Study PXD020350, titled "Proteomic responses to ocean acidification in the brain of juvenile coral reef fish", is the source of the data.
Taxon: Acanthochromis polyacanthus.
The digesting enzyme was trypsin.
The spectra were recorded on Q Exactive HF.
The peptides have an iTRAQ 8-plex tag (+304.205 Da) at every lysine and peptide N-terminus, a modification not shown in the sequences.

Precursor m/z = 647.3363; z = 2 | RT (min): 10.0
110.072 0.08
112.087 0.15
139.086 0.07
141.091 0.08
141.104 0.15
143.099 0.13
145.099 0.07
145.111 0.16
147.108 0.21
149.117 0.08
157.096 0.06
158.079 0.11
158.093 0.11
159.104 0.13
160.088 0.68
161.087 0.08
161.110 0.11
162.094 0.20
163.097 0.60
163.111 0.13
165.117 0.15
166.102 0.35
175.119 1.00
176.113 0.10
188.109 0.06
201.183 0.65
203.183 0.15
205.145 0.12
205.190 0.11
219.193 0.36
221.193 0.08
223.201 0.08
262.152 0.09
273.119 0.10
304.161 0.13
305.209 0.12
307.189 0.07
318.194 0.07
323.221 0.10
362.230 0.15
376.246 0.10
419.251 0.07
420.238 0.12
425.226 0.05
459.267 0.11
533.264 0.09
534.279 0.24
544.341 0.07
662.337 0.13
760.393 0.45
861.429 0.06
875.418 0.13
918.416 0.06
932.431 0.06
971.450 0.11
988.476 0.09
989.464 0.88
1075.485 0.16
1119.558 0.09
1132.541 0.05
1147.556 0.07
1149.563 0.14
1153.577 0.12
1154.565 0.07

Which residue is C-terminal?
Arginine (R)

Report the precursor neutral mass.
A neutral mass of 1292.658 Da follows from (m/z − 1.00728) × 2.

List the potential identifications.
{"GGDGAVSGVDR": "very strong, 99%"}

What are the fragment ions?
175.119	y1
760.393	y8
534.279	b3
112.087	R-NH3 immonium
362.230	b1
662.337	b5
875.418	y9
305.209	intact tag
158.093	y1-NH3
273.119	y2-NH3
1119.558	b10
533.264	y5
419.251	b2
932.431	y10

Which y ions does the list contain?
y1, y5, y8, y9 and y10.